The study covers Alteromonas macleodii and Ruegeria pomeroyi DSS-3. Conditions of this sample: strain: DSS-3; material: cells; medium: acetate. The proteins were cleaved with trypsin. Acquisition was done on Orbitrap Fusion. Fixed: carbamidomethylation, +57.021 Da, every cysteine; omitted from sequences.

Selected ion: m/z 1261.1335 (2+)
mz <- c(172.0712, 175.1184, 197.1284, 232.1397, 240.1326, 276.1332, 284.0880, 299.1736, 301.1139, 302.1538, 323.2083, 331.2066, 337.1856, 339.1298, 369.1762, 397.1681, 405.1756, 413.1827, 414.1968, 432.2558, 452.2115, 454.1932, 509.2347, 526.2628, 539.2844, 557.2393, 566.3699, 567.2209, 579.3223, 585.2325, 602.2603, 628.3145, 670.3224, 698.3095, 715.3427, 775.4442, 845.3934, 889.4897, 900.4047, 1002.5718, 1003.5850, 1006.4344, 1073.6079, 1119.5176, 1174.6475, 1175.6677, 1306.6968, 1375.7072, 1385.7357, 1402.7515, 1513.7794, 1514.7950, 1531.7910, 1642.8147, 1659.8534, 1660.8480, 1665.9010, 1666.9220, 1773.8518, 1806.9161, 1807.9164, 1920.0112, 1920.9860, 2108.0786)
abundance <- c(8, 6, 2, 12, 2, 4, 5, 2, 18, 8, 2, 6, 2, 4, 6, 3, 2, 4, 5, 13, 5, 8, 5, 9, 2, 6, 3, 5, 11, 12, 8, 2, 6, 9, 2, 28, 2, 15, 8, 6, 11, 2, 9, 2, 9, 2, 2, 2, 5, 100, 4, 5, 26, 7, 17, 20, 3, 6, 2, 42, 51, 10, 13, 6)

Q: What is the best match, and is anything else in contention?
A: GNEIGMIFQEPMTALNPVFTVGR, probability 0.98

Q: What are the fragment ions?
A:
m/z 172.0712: b2
m/z 175.1184: y1
m/z 197.1284: PV internal
m/z 232.1397: y2
m/z 276.1332: FQ internal
m/z 284.0880: b3-NH3
m/z 299.1736: ALN internal
m/z 301.1139: b3
m/z 302.1538: IGM internal
m/z 331.2066: y3
m/z 397.1681: b4-NH3
m/z 405.1756: FQE internal
m/z 414.1968: b4
m/z 432.2558: y4
m/z 454.1932: b5-NH3
m/z 579.3223: y5
m/z 585.2325: b6-NH3
m/z 602.2603: b6
m/z 628.3145: PMTALN internal
m/z 698.3095: b7-NH3
m/z 715.3427: b7
m/z 775.4442: y7
m/z 845.3934: b8-NH3
m/z 889.4897: y8
m/z 1002.5718: y9
m/z 1073.6079: y10
m/z 1119.5176: b10
m/z 1174.6475: y11
m/z 1385.7357: y13-NH3
m/z 1402.7515: y13
m/z 1513.7794: y14-H2O
m/z 1514.7950: y14-H2O isotope
m/z 1531.7910: y14
m/z 1642.8147: y15-NH3
m/z 1659.8534: y15
m/z 1660.8480: y15 isotope
m/z 1806.9161: y16
m/z 1807.9164: y16 isotope
m/z 1920.0112: y17
m/z 2108.0786: y19